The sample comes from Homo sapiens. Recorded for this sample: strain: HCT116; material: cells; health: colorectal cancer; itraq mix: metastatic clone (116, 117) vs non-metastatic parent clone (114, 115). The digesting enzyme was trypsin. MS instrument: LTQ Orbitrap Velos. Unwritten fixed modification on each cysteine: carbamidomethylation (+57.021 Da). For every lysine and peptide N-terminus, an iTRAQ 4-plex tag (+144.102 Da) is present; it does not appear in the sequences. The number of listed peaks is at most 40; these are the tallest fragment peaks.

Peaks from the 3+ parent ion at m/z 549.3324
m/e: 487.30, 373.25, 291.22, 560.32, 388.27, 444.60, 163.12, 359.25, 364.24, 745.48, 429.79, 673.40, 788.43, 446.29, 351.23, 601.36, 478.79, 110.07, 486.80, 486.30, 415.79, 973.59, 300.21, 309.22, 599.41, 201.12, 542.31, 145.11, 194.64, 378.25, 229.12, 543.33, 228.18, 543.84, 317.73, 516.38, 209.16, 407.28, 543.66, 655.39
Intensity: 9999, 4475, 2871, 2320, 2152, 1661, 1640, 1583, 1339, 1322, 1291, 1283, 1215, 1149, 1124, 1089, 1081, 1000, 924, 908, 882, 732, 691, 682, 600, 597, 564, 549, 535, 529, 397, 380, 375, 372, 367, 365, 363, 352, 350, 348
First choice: KVTQLDLDGPK
Estimated probability: 0.99
Calculated monoisotopic mass: 1644.9776 Da
Error: -1.3 ppm
Explained intensity: 74%
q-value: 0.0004
Organism: Homo sapiens
Neutral mass: 1644.975 Da
Peaks accounted for: y2++ = 194.64, internal VT = 201.12, b1++ = 209.16, internal LD = 229.12, y1 = 291.22, b3-H2O++ = 300.21, b3++ = 309.22, b4-H2O++ = 364.24, b4++ = 373.25, y2 = 388.27, b5++ = 429.79, b6-NH3++ = 478.79, b6++ = 487.30, b2 = 516.38, y4-H2O = 542.31, prec-H2O+++ = 543.33, prec-NH3+++ = 543.66, b7++ = 543.84, y4 = 560.32, b3-H2O = 599.41, b8++ = 601.36, y5-H2O = 655.39, y5 = 673.40, b4 = 745.48, y6 = 788.43, b6 = 973.59